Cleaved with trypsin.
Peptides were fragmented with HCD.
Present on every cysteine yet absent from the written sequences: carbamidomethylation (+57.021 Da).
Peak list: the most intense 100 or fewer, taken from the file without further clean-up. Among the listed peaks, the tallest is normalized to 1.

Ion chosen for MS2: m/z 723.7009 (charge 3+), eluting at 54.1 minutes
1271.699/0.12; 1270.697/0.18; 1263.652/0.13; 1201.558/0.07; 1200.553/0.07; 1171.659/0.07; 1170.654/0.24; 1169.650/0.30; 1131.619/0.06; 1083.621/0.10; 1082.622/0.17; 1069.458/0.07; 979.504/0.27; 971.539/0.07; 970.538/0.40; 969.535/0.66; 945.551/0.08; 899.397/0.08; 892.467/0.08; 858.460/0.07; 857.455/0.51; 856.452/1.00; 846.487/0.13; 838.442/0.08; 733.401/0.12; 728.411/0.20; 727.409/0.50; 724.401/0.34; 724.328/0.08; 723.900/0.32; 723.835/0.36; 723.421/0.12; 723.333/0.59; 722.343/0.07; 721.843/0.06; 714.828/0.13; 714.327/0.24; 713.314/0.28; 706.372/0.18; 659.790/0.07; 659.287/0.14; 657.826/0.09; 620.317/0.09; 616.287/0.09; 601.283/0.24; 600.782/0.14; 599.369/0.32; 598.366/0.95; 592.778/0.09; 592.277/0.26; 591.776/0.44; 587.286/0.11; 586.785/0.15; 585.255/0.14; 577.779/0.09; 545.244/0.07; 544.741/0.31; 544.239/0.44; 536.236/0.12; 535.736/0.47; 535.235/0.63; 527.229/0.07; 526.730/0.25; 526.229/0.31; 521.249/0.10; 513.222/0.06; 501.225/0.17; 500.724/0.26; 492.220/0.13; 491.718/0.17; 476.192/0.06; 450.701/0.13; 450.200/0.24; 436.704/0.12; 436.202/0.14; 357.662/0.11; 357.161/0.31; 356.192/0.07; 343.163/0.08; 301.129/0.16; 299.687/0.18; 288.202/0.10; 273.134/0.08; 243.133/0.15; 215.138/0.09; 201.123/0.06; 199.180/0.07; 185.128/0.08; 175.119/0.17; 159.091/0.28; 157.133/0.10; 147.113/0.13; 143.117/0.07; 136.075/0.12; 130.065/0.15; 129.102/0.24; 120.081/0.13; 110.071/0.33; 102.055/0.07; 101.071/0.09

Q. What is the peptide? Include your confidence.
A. HYFHQWTSLLEEPNVIR
Confidence in the match: secure

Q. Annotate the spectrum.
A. 175.119 [y1]; 288.202 [y2]; 598.366 [y5]; 299.687 [y5++]; 727.409 [y6]; 856.452 [y7]; 969.535 [y8]; 1082.622 [y9]; 1169.650 [y10]; 1270.697 [y11]; 301.129 [b2]; 585.255 [b4]; 713.314 [b5]; 357.161 [b5++]; 899.397 [b6]; 450.200 [b6++]; 500.724 [b7++]; 544.239 [b8++]; 1200.553 [b9]; 600.782 [b9++]; 721.843 [b11++]; 838.442 [y7-H2O]; 491.718 [b7-H2O++]; 1069.458 [b8-H2O]; 535.235 [b8-H2O++]; 591.776 [b9-H2O++]; 273.134 [a2]; 201.123 [internal-SL]; 215.138 [internal-LE-CO]; 243.133 [internal-LE]; 101.071 [Q immonium]; 102.055 [E immonium]; 110.071 [H immonium]; 120.081 [F immonium]; 136.075 [Y immonium]; 159.091 [W immonium]; 357.662 [b5++ M+1]; 450.701 [b6++ M+1]; 492.220 [b7-H2O++ M+1]; 501.225 [b7++ M+1]; 535.736 [b8-H2O++ M+1]; 536.236 [b8-H2O++ M+2]; 544.741 [b8++ M+1]; 545.244 [b8++ M+2]; 592.277 [b9-H2O++ M+1]; 592.778 [b9-H2O++ M+2]; 599.369 [y5 M+1]; 722.343 [b11++ M+1]; 728.411 [y6 M+1]; 857.455 [y7 M+1]; 858.460 [y7 M+2]; 970.538 [y8 M+1]; 971.539 [y8 M+2]; 1083.621 [y9 M+1]; 1170.654 [y10 M+1]; 1171.659 [y10 M+2]; 1201.558 [b9 M+1]; 1271.699 [y11 M+1]